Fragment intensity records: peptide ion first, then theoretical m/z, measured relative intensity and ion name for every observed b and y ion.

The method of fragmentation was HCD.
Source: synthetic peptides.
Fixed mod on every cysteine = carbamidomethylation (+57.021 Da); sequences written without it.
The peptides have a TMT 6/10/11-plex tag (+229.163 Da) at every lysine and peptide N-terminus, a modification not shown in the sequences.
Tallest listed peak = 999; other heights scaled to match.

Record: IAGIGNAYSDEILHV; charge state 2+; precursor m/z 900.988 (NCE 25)
255.145 [529](y2) 343.254 [80](b1)
368.229 [190](y3) 414.291 [50](b2)
471.313 [20](b3) 481.313 [40](y4)
584.397 [70](b4) 610.356 [60](y5)
755.461 [40](b6) 812.415 [30](y7)
826.498 [70](b7) 842.449 [999](b14++)
975.478 [20](y8) 989.562 [80](b8)
1076.594 [30](b9) 1191.621 [90](b10)
1217.580 [50](y11) 1320.663 [150](b11)
1433.747 [150](b12) 1458.722 [50](y14)
1546.831 [260](b13)

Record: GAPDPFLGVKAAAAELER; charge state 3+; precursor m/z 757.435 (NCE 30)
175.119 [110](y1) 287.192 [30](b1)
358.229 [120](b2) 417.246 [50](y3)
570.308 [609](b4) 594.351 [30](y9++)
617.325 [10](y5) 643.885 [20](y10++)
667.361 [10](b5) 672.396 [60](y11++)
688.362 [20](y6) 720.934 [80](b10++)
728.938 [40](y12++) 756.453 [50](b11++)
759.400 [30](y7) 791.971 [50](b12++)
814.430 [40](b6) 827.490 [30](b13++)
830.437 [50](y8) 850.998 [999](y14++)
863.009 [20](b14++) 927.514 [130](b7)
957.038 [110](y16++) 984.072 [20](b16++)
992.557 [20](y17++) 1048.593 [100](b17++)
1083.604 [10](b9) 1187.695 [30](y9)
1343.784 [40](y11)

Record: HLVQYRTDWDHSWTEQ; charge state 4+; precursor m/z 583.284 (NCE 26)
147.076 [740](y1) 240.660 [24](b2++)
276.119 [35](y2) 290.194 [24](b3++)
354.224 [12](b4++) 367.229 [59](b1)
377.167 [12](y3) 414.898 [24](b8+++)
480.313 [71](b2) 560.953 [94](b11+++)
589.964 [376](b12+++) 621.843 [94](b8++)
651.990 [212](b13+++) 685.673 [364](b14+++)
714.883 [12](b9++) 728.687 [999](b15+++)
772.396 [165](b10++) 840.926 [82](b11++)
876.374 [24](y13++) 884.442 [82](b12++)

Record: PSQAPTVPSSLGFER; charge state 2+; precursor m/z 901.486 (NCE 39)
175.119 [799](y1) 304.162 [60](y2)
414.255 [350](b2) 451.230 [80](y3)
508.251 [140](y4) 542.314 [999](b3)
613.351 [689](b4) 621.336 [120](y5)
708.367 [60](y6) 710.403 [70](b5)
811.451 [330](b6) 892.452 [410](y8)
910.520 [320](b7) 991.521 [100](y9)
1189.621 [370](y11) 1260.658 [120](y12)
1388.717 [90](y13) 1627.853 [70](b14)

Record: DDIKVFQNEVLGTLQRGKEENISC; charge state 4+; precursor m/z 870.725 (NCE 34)
179.048 [400](y1) 266.081 [400](y2)
345.197 [400](b1) 460.224 [999](b2)
465.787 [599](b4++) 515.321 [599](b5++)
588.855 [599](b6++) 652.884 [599](b7++)
709.906 [400](b8++) 774.427 [799](b9++)
823.961 [400](b10++) 860.946 [200](y13++)
880.503 [200](b11++) 917.488 [200](y14++)
967.022 [200](y15++)